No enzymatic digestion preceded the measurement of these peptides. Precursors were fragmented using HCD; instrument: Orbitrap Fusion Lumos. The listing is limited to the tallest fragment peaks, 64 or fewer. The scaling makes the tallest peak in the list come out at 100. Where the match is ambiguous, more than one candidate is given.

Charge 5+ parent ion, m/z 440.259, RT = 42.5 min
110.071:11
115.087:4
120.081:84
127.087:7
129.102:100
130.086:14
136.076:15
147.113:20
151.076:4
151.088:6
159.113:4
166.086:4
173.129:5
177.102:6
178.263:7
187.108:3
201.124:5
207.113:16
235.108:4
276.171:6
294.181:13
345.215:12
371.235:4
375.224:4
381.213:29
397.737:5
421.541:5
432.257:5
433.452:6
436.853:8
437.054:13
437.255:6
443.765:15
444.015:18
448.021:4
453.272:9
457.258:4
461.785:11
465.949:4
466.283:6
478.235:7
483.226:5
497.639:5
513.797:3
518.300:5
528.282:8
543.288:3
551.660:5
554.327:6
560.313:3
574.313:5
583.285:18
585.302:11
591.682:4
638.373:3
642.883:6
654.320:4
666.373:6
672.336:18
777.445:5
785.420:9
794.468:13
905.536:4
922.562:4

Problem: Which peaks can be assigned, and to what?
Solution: [(147.113, "y1"), (294.181, "y2"), (381.213, "y3"), (528.282, "y4"), (585.302, "y5"), (672.336, "y6"), (785.420, "y7"), (457.258, "y8 2+"), (574.313, "y10 2+"), (129.102, "b2 2+"), (794.468, "b6"), (397.737, "b6 2+"), (922.562, "b7"), (461.785, "b7 2+"), (642.883, "b10 2+"), (130.086, "y1-NH3"), (276.171, "y2-H2O"), (654.320, "y6-H2O"), (777.445, "b6-NH3"), (905.536, "b7-NH3"), (453.272, "b7-NH3 2+"), (436.853, "p-NH3 5+"), (173.129, "internal LS-CO"), (201.124, "internal LS"), (207.113, "internal FS-CO"), (235.108, "internal FS"), (120.081, "imm F"), (437.054, "p-NH3 5+ 13C"), (437.255, "p-NH3 5+ 13C2")]

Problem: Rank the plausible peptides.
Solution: KKRFSFKKSFKLSGFSFK - 99%

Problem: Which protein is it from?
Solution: Myristoylated alanine-rich C-kinase substrate (MARCKS, P29966), residues 155 to 172.

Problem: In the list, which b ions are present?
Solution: b2, b6, b7 and b10.